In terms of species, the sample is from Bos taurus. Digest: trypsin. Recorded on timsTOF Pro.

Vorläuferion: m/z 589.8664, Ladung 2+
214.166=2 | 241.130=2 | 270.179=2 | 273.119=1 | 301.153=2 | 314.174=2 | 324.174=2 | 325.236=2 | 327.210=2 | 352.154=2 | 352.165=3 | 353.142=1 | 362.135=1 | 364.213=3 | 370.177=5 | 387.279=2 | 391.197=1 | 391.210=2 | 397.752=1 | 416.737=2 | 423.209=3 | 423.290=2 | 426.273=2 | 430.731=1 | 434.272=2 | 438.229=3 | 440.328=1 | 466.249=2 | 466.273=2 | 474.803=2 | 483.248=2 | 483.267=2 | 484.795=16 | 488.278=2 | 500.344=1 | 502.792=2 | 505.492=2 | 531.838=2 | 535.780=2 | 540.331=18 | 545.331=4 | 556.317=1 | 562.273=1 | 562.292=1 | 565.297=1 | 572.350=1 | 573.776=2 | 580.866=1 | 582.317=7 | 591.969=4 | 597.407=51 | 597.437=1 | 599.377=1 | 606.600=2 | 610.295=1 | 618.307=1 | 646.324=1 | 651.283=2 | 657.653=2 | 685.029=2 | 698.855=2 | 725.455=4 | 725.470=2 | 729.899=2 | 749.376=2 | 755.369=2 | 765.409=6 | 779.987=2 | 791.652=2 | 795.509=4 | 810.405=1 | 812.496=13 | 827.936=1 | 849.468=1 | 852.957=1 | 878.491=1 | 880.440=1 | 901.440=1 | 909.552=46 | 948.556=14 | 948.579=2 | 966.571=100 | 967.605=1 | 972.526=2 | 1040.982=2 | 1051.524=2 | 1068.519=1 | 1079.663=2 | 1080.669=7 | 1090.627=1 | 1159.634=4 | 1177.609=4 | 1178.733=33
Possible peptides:
1. VIGPSQPILVR (0.99)
Mods: none
Mass error: -0.0 ppm
Protein match: Butyrophilin like 2 (BTNL2, F6RVV2)
Residues: 248-258
Observed mass: 1177.718 Da
Order taken from the database: P7-R11
Assigned peaks: 270.179 -> b3 | 397.752 -> y7-H2O(2+) | 540.331 -> y10(2+) | 565.297 -> b6-NH3 | 580.866 -> precursor-H2O(2+) | 582.317 -> b6 | 597.407 -> y5 | 725.470 -> y6 | 812.496 -> y7 | 909.552 -> y8 | 948.556 -> y9-H2O | 966.571 -> y9 | 1079.663 -> y10